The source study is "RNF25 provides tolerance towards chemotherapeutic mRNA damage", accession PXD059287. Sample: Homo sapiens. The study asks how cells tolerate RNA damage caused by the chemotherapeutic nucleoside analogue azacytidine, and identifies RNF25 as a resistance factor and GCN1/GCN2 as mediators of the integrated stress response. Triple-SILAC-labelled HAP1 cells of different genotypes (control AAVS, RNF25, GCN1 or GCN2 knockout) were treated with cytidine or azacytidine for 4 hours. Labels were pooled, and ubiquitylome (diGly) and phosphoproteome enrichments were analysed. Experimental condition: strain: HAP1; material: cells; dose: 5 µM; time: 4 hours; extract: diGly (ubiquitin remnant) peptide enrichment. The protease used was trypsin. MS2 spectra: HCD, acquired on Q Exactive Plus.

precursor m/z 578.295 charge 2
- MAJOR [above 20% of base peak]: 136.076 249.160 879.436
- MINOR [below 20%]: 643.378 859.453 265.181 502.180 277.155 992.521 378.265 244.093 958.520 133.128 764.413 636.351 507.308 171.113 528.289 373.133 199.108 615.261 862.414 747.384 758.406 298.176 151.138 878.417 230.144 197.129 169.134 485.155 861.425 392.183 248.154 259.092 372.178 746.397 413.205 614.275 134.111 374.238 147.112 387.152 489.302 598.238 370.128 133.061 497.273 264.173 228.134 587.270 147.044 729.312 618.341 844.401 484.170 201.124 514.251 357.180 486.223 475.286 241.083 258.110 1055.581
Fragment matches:
151.14 y1 +K(+4.03)
265.18 y2 +N
378.27 y3 +L
507.31 y4 +E
636.35 y5 +E
764.41 y6 +Q
879.44 y7 +D
992.52 y8 +I
277.16 b2 +YI
392.18 b3 +D
133.13 y1-18
134.11 y1-17
248.15 y2-17
489.30 y4-18
618.34 y5-18
746.40 y6-18
747.38 y6-17
861.43 y7-18
862.41 y7-17
249.16 a2
228.13 internal LN
241.08 internal EE-18
244.09 internal DQ
258.11 internal QE
259.09 internal EE
357.18 internal IDQ
372.18 internal EEL
373.13 internal DQE
387.15 internal QEE
486.22 internal IDQE
502.18 internal DQEE
136.08 imm(Y)
Sequences that fit:
1) YIDQEELNK(+4.03) (0.99)
Modified residues: a SILAC label on K9 | Formula: C50H74[2H]4N12O19 | Matched intensity: 77% | Cleavages seen: 8 of 8 | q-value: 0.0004 | Precursor neutral mass: 1154.575 Da